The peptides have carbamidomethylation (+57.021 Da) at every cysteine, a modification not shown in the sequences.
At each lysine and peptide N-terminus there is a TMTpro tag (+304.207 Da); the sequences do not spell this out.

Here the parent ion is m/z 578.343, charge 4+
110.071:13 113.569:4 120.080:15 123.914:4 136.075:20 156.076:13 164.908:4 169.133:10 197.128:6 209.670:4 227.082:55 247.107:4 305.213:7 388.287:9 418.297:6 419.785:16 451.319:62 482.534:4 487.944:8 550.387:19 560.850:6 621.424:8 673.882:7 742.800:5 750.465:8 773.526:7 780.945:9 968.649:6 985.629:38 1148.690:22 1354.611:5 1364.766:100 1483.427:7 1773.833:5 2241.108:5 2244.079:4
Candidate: TKFYTDPVEAVK (0.99)
Modified residues: only the fixed ones | Explained intensity: 66% | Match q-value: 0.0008
Fragment annotation: imm F at 120.080; imm Y at 136.075; int(PV-CO) at 169.133; int(PV) at 197.128; intact tag at 305.213; b_2++ at 419.785; y_1 at 451.319; y_2 at 550.387; y_3 at 621.424; b_6-H2O++ at 673.882; y_4 at 750.465; b_8++ at 780.945; b_3 at 985.629; b_4 at 1148.690; b_6 at 1364.766

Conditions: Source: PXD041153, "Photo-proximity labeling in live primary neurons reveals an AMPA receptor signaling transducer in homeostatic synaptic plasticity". Material from Rattus norvegicus was analysed. Antibody-directed photo-proximity biotinylation in live neurons, streptavidin enrichment, digestion, TMT labelling and fractionation; nanoLC C18 120 min gradient on Orbitrap Exploris 480 with FAIMS (-50/-57/-64 V), positive DDA, HCD. Sample details: material: primary neurons. Digestion was done with trypsin. Recorded on Orbitrap Exploris 480. Fragments with a clear isotope pattern were recalculated as singly charged ions.